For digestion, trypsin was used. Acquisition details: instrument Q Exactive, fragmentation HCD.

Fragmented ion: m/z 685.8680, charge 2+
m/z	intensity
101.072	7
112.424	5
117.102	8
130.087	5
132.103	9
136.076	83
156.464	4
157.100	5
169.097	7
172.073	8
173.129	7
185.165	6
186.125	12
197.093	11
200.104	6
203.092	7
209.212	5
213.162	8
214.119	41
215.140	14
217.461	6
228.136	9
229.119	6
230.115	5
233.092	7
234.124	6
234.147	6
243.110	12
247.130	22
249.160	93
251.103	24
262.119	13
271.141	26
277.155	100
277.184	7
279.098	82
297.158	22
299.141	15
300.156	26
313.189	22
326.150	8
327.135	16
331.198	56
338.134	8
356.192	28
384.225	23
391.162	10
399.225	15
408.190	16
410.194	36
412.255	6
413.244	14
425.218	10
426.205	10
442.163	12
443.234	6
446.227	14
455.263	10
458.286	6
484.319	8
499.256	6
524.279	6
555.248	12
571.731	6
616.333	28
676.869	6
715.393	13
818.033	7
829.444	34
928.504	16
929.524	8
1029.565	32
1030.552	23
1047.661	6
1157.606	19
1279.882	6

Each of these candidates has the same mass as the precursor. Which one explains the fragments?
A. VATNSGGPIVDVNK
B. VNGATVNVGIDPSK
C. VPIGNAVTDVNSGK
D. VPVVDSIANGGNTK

Best fit: B

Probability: 99%
Ion assignments: 130.087 (y1-NH3), 186.125 (a2), 197.093 (b2-NH3), 214.119 (b2), 230.115 (GAT internal), 234.147 (y2), 243.110 (NGA internal), 271.141 (b3), 313.189 (y3-H2O), 331.198 (y3), 384.225 (NVGI internal), 425.218 (b5-H2O), 426.205 (b5-NH3), 443.234 (b5), 446.227 (y4), 524.279 (b6-H2O), 616.333 (y6), 676.869 (prec-H2O^2), 715.393 (y7), 829.444 (y8), 928.504 (y9), 1029.565 (y10), 1157.606 (y12)